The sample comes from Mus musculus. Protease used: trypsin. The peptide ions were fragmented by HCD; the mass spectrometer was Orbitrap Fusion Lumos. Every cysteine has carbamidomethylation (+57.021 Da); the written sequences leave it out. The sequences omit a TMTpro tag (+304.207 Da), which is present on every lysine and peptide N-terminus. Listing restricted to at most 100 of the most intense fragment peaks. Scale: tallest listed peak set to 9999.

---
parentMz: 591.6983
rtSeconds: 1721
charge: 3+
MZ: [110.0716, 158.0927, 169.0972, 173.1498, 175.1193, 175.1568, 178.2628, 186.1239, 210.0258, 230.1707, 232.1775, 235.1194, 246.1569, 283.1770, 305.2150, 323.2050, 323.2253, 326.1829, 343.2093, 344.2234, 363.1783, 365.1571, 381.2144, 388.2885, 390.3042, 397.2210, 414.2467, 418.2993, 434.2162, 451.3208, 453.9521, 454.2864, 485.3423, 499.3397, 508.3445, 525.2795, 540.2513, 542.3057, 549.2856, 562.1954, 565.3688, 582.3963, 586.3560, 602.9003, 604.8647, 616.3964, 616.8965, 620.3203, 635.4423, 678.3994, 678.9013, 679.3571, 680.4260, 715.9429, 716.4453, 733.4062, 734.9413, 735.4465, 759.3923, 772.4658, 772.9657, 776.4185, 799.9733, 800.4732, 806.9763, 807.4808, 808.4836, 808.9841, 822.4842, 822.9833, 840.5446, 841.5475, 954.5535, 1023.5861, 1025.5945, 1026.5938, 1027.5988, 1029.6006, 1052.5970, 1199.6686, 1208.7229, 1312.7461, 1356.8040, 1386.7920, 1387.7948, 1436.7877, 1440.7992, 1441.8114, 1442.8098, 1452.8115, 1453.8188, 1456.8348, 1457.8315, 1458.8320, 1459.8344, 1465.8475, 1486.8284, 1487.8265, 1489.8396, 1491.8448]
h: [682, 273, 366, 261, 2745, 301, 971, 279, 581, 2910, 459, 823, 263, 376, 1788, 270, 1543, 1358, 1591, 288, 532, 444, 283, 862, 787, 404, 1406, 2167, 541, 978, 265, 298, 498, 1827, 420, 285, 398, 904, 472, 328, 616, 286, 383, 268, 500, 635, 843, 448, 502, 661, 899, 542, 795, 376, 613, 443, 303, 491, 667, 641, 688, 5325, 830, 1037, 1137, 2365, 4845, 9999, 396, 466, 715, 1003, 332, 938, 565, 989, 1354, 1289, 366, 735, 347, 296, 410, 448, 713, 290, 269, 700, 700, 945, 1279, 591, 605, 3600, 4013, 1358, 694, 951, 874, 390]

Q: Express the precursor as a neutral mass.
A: It is 1772.073 Da, since (m/z − 1.00728) × 3 gives that value.

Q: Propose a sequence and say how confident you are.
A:
#1 LFKPHQAPAR | 0.99

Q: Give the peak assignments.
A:
ion	m/z
y1+	175.1193
y2+	246.1569
y3+	343.2093
y4+	414.2467
y5+	542.3057
y7+	776.4185
y8+	1208.7229
y8++	604.8647
y9++	678.3994
b1+	418.2993
b2+	565.3688
b3++	499.3397
b5++	616.3964
b6++	680.4260
b7++	715.9429
y1-NH3+	158.0927
y3-NH3+	326.1829
y4-NH3+	397.2210
y5-NH3+	525.2795
y7-NH3+	759.3923
a1+	390.3042
internal PHQ	363.1783
internal PHQA	434.2162
imm. H	110.0716
intact tag	305.2150
b5++ isotope	616.8965
y9++ isotope	678.9013
b7++ isotope	716.4453

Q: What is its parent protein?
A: Eukaryotic translation initiation factor 3 subunit H (Eif3h, Q91WK2), residues 304 to 313.